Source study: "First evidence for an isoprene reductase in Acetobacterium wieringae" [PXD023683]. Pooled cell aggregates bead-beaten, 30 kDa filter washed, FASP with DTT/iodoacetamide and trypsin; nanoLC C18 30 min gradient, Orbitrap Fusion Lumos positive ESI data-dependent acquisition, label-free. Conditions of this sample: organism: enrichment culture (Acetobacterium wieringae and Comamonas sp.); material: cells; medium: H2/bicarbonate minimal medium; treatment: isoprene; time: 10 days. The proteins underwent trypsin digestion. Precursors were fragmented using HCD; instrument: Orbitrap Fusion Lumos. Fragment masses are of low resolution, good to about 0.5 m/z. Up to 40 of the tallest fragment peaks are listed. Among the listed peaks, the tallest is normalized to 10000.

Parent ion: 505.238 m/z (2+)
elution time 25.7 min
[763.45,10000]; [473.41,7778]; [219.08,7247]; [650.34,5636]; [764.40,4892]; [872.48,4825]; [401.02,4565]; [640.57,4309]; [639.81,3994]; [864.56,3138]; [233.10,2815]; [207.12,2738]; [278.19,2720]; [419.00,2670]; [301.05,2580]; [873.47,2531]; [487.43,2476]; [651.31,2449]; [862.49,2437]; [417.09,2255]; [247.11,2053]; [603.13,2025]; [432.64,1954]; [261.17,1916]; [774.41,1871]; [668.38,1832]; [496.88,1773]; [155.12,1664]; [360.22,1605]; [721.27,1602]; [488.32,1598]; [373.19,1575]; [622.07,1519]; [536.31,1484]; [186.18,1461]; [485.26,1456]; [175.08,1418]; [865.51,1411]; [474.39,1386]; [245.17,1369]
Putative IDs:
1. M(ox)VINEEMK	secure
Explained intensity: 37%
Cleavages seen: 5 of 7
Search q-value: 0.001
Observed mass: 1008.461 Da
Order taken from the database: M7-K8
Interpreted peaks:
219.08  a2
247.11  b2
261.17  y2-NH3
278.19  y2
360.22  b3
536.31  y4
650.34  y5
651.31  y5 13C
763.45  y6
764.40  y6 13C
862.49  y7